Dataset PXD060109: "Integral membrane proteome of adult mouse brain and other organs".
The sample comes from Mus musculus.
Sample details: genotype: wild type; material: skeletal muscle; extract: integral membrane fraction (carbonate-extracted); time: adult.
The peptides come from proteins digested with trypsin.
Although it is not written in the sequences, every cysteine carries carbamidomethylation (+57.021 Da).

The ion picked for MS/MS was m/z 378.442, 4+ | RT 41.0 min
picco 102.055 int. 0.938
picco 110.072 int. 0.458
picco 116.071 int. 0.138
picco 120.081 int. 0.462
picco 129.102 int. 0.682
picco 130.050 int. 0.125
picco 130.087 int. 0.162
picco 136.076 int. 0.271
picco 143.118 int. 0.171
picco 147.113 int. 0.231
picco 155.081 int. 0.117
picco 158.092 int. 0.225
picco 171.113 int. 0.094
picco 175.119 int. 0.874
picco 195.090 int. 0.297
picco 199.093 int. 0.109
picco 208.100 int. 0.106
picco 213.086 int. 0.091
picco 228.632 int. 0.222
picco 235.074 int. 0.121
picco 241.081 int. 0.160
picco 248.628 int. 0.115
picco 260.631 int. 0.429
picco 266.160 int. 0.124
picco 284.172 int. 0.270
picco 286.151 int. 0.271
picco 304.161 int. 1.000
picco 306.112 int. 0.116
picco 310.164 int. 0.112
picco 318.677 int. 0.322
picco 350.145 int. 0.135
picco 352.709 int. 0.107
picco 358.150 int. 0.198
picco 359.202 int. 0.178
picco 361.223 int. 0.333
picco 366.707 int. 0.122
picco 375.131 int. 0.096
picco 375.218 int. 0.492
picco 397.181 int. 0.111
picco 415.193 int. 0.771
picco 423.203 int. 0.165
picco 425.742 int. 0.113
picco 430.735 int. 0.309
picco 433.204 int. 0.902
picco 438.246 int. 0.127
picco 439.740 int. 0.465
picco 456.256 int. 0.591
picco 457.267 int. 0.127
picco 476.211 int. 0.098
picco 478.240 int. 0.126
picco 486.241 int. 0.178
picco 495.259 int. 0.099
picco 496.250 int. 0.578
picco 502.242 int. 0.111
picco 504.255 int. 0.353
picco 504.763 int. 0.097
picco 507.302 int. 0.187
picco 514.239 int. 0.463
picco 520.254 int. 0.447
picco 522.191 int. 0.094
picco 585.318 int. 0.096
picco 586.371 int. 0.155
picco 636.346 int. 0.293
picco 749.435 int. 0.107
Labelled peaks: y1 at 175.119, y2 at 304.161, y3 at 433.204, b4 at 507.302, b5 at 636.346, b5^2+ at 318.677, b6 at 749.435, b6^2+ at 375.218, b7^2+ at 439.740, y1-NH3 at 158.092, y2-H2O at 286.151, y3-H2O at 415.193, y3-H2O^2+ at 208.100, b5-NH3^2+ at 310.164, b6-NH3^2+ at 366.707, b7-H2O^2+ at 430.735, b8-H2O^2+ at 495.259, precursor^3+ at 504.255, immonium E at 102.055, immonium H at 110.072
Candidate peptides:
1. KIQHELEEAEER, 50%
2. KLQHELEEAEER, 50%
These differ only by I and L, which have the same mass.
Precursor neutral mass: 1509.739 Da